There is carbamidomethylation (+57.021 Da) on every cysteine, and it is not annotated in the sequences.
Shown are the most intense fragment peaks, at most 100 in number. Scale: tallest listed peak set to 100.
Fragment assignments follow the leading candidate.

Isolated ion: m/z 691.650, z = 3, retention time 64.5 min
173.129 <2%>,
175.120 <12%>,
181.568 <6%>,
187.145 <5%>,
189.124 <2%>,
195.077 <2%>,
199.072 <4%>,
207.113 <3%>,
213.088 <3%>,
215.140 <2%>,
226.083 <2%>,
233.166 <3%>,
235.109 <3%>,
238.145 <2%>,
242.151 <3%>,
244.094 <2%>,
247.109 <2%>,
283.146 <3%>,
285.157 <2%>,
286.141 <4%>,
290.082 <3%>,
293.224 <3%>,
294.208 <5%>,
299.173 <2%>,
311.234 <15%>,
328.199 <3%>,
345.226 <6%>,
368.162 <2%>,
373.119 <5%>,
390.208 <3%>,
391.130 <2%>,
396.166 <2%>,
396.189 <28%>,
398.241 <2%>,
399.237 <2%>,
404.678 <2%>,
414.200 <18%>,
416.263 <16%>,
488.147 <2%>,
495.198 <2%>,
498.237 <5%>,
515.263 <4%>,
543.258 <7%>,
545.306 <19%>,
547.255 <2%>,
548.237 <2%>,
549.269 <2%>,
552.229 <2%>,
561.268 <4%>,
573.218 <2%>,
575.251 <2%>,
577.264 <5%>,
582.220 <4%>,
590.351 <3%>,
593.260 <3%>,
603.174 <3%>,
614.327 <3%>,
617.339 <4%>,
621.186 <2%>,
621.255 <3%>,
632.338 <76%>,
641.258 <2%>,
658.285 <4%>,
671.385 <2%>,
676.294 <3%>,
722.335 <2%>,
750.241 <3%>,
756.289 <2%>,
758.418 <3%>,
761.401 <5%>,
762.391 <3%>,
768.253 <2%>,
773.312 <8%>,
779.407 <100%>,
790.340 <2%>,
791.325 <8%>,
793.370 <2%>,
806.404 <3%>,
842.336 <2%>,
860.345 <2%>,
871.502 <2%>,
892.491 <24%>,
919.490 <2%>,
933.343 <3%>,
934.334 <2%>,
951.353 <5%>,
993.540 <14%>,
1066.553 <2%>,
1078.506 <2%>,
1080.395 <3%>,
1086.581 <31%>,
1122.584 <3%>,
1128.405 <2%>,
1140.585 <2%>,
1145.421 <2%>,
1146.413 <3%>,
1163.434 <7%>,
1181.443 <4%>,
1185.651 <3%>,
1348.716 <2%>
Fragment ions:
779.407 → y6
632.338 → y5
396.189 → b3-H2O
892.491 → y7
545.306 → y4
414.200 → b3
416.263 → y3
993.540 → y8
175.120 → y1
773.312 → b6-H2O
791.325 → b6
1163.434 → b9-H2O
543.258 → b4-H2O
345.226 → y2
373.119 → CET-H2O internal
951.353 → b7
761.401 → y6-H2O
187.145 → TL-CO internal
561.268 → b4
658.285 → b5-H2O
582.220 → b9-H2O^2
1181.443 → b9
390.208 → y6^2
1080.395 → b8
328.199 → y2-NH3
676.294 → b5
290.082 → CE internal
1122.584 → y9
207.113 → FS-CO internal
614.327 → y5-H2O
242.151 → AK[Acetyl] internal
933.343 → b7-H2O
235.109 → FS internal
285.157 → NK[Acetyl] internal
547.255 → NK[Acetyl]FD internal
548.237 → K[Acetyl]FDD internal
934.334 → b7-NH3
399.237 → y3-NH3
226.083 → b2-H2O
244.094 → b2
391.130 → CET internal
396.166 → b6^2
215.140 → TL internal
Peptide: ENK[Acetyl]FDDCETLFSEAK[Acetyl]R
Estimated probability: 0.90
Could also be: none found
Modifications: acetylation on K3 and acetylation on K15 | Calculated monoisotopic mass: 2071.9157 Da | Backbone bonds with an ion: 14 of 15 | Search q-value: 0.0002 | Source protein: Mitochondrial import receptor subunit TOM70 (TOM70, P07213) | Protein positions: 444-459 | Taxon: Saccharomyces cerevisiae | Residues whose order the peaks leave open: E1-N2

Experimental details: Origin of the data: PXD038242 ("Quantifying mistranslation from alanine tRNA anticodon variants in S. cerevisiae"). Species of origin: Saccharomyces cerevisiae. Recorded for this sample: material: cells; medium: medium lacking leucine and uracil. Cleaved with trypsin. How were the spectra acquired? On Orbitrap Eclipse, using HCD.